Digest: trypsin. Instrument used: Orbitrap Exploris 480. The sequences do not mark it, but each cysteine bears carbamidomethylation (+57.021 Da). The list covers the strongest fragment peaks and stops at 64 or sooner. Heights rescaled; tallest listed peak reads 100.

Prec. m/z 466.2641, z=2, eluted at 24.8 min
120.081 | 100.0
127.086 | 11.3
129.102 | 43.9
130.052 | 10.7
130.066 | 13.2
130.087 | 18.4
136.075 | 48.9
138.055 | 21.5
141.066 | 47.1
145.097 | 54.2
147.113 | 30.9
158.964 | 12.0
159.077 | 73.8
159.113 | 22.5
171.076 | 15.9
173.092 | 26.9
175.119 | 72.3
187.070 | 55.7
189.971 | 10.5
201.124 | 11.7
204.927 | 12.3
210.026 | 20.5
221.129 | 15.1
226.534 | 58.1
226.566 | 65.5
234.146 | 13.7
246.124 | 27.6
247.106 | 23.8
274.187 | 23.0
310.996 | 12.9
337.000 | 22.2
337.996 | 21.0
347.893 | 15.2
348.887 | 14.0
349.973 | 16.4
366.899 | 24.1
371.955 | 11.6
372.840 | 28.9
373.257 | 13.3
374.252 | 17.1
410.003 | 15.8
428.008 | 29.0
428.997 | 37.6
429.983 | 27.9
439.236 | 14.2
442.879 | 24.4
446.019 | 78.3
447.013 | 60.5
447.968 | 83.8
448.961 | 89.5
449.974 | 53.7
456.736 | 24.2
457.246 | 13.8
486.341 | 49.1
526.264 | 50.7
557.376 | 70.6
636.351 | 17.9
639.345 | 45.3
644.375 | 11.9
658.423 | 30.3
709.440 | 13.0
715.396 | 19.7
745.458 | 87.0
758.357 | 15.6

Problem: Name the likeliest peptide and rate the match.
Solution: GESTALVVR, probability 99%

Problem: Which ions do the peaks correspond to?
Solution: y(1)+ at 175.119, y(2)+ at 274.187, y(3)+ at 373.257, y(4)+ at 486.341, y(5)+ at 557.376, y(6)+ at 658.423, y(7)+ at 745.458, b(2)+ at 187.070, a(2)+ at 159.077

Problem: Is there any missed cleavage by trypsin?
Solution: None were missed.

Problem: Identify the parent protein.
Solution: dynamin GTPase (FOMPIDRAFT_1023297, S8FT84, Fomitopsis schrenkii), residues 456 to 464.